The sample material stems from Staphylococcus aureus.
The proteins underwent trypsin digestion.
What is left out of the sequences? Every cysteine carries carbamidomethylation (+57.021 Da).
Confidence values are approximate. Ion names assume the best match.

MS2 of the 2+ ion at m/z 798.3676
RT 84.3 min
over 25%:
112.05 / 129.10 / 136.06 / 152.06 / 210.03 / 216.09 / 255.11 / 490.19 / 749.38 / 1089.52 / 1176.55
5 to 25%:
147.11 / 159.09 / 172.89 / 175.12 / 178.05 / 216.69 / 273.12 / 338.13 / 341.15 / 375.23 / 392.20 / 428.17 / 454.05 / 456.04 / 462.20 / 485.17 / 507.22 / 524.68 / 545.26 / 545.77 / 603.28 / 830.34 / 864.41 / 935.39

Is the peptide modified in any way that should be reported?
No, nothing to report.

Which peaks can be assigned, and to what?
1089.52 y9; 749.38 y6; 255.11 b3-H2O; 490.19 b5-NH3; 1176.55 y10; 129.10 y1-H2O; 830.34 b8-NH3; 273.12 b3; 341.15 internal PQD; 864.41 y7; 545.26 y9 2+; 147.11 y1; 603.28 internal PNYDI; 507.22 b5; 375.23 y3

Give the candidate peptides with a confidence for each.
GTNFSPQDPNYDIK (almost certain)

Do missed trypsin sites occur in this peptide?
Zero.